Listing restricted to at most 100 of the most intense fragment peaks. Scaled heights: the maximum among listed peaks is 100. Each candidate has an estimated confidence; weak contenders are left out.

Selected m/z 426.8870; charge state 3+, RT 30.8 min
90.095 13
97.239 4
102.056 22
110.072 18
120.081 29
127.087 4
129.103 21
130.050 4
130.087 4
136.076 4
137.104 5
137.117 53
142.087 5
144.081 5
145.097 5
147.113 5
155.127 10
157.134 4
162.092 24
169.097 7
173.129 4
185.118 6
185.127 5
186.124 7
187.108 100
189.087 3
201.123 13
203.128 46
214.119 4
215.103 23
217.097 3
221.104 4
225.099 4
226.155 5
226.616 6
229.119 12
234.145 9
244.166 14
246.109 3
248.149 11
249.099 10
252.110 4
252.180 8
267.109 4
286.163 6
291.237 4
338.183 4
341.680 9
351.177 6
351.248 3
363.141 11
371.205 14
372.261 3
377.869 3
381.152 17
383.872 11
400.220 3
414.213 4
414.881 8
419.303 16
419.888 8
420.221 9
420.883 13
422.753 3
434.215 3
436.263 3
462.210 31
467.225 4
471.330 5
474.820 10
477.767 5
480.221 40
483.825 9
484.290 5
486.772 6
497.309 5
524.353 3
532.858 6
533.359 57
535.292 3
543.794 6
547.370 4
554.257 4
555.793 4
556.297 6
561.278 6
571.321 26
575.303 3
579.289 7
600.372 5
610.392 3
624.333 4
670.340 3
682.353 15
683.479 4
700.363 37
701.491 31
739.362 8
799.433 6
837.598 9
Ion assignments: 147.113 -> y1 +K, 234.145 -> y2 +S, 371.205 -> y3 +H, 484.290 -> y4 +L, 571.321 -> y5 +S, 286.163 -> y5++, 700.363 -> y6 +E, 799.433 -> y7 +V, 400.220 -> y7++, 575.303 -> y10++ +HNV, 383.872 -> y10+++, 130.050 -> b1 +[+42.0106]-S, 267.109 -> b2 +H, 381.152 -> b3 +N, 480.221 -> b4 +V, 579.289 -> b5 +V, 129.103 -> y1-H2O, 130.087 -> y1-NH3, 682.353 -> y6-H2O, 341.680 -> y6-H2O++, 249.099 -> b2-H2O, 363.141 -> b3-H2O, 462.210 -> b4-H2O, 561.278 -> b5-H2O, 102.056 -> a1, 420.883 -> prec-H2O+++, 338.183 -> internal-SLH, 351.177 -> internal-HNV, 467.225 -> internal-ESLH, 110.072 -> imm(H)
Proposed peptide: [+42.0106]-SHNVVESLHSK
Certainty: 90%
PTMs: acetylation on the N-terminus | Formula: C54H87N17O19 | Theoretical neutral mass: 1277.6364 Da | Backbone bonds with an ion: 10 of 10 | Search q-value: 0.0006 | Neutral mass: 1277.639 Da | Stretches of unproven order: none

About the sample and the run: Organism of origin: Drosophila melanogaster. Experimental condition: strain: S2R+; material: cells; silac mix: Hakai knockdown (heavy) vs lacZ control knockdown (light), forward. For digestion, trypsin was used. Instrument = Q Exactive Plus; fragmentation = HCD.